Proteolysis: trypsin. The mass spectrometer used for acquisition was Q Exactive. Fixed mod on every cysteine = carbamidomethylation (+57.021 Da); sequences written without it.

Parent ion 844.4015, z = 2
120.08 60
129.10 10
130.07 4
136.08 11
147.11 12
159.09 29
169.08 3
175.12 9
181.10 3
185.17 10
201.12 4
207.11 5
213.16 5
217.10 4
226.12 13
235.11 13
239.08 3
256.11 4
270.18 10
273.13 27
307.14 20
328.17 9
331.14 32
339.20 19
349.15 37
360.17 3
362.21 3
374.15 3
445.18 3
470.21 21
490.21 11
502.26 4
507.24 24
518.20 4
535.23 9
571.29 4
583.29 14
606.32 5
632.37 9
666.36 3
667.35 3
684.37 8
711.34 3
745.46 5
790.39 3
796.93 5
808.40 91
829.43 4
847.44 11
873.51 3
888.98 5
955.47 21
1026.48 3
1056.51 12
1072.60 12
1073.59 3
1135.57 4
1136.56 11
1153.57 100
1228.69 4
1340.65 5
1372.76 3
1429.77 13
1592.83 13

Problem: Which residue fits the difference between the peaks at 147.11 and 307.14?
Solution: Taking the difference yields 160.03, in agreement with cysteine (C) with carbamidomethylation, residue mass 160.03.

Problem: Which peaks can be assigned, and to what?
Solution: 1153.57: y9; 808.40: y6; 120.08: immonium F; 349.15: b3; 331.14: b3-H2O; 159.09: immonium W; 955.47: y7; 470.21: y3; 307.14: y2; 339.20: int PQL; 583.29: y4; 226.12: int PQ; 235.11: b2; 1056.51: y8; 147.11: y1; 136.08: immonium Y; 1136.56: y9-NH3; 129.10: y1-H2O; 535.23: b4; 684.37: int PTFPQL; 207.11: a2; 518.20: b4-NH3; 217.10: b2-H2O; 571.29: int PTFPQ; 1135.57: y9-H2O; 502.26: int PQLY; 711.34: y5

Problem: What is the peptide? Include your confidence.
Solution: FSNWPTFPQLYCK
ID confidence: secure